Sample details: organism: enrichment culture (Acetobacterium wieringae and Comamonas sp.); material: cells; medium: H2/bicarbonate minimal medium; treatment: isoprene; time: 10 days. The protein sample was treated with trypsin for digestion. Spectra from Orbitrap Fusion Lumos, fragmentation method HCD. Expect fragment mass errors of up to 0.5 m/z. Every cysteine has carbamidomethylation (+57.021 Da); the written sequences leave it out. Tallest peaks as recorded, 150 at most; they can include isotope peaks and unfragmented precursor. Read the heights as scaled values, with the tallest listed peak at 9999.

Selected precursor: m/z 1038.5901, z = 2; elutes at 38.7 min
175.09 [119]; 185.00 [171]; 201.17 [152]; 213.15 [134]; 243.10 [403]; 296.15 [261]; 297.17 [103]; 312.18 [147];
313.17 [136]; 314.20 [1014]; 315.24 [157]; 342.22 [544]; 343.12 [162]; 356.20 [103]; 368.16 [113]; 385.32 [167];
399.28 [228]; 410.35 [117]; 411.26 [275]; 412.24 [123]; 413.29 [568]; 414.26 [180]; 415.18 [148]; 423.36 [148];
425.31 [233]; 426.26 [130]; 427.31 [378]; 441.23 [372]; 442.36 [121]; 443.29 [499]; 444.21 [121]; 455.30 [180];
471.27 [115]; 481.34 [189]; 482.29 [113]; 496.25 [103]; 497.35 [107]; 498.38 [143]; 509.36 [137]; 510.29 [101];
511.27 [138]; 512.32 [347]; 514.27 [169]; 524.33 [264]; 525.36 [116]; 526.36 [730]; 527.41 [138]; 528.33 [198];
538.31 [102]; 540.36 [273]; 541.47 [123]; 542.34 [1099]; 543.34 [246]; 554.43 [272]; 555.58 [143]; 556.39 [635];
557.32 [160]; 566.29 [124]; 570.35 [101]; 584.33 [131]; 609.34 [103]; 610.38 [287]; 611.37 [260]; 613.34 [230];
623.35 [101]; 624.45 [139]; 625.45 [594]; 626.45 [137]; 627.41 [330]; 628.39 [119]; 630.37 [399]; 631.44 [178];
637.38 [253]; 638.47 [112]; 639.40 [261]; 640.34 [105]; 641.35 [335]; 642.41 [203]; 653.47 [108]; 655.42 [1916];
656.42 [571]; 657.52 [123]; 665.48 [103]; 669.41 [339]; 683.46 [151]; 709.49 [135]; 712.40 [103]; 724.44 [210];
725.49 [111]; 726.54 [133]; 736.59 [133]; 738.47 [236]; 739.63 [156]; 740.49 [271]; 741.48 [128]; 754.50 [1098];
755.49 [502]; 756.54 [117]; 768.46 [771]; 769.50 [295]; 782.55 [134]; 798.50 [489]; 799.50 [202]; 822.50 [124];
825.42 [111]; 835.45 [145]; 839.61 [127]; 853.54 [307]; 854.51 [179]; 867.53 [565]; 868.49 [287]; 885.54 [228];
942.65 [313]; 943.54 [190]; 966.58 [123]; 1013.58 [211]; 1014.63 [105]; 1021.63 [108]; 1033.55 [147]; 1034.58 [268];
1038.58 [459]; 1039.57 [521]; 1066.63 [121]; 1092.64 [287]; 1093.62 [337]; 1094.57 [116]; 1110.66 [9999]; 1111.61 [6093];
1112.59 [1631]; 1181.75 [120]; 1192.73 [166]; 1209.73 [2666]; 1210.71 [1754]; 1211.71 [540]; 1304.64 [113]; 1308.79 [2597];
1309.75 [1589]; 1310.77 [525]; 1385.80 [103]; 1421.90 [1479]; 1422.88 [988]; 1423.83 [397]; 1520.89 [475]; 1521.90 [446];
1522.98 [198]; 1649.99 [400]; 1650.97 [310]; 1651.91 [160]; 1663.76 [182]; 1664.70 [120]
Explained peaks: 243.10 = b2 | 296.15 = b3-H2O | 314.20 = b3 | 399.28 = a4 | 427.31 = b4 | 556.39 = b5 | 557.32 = b5 M+1 | 613.34 = y6-NH3 | 627.41 = a6 | 630.37 = y6 | 631.44 = y6 M+1 | 637.38 = b6-H2O | 638.47 = b6-H2O M+1 | 655.42 = b6 | 656.42 = b6 M+1 | 740.49 = a7 | 768.46 = b7 | 769.50 = b7 M+1 | 798.50 = y8 | 799.50 = y8 M+1 | 885.54 = y9 | 942.65 = y10 | 943.54 = y10 M+1 | 1013.58 = y11 | 1014.63 = y11 M+1 | 1092.64 = y12-H2O | 1093.62 = y12-NH3 | 1094.57 = y12-NH3 M+1 | 1110.66 = y12 | 1111.61 = y12 M+1 | 1209.73 = y13 | 1210.71 = y13 M+1 | 1308.79 = y14 | 1309.75 = y14 M+1 | 1421.90 = y15 | 1422.88 = y15 M+1 | 1520.89 = y16 | 1521.90 = y16 M+1 | 1649.99 = y17 | 1650.97 = y17 M+1
Interpretation: LEAIEVIVVPAGSPAPGSTIR [99%]
Calculated monoisotopic mass: 2075.1627 Da
Explained intensity: 61%
Bond coverage: 13 of 20
Observed mass: 2075.166 Da
Residues whose order the peaks leave open: L1-E2, P14-A15, P16-R21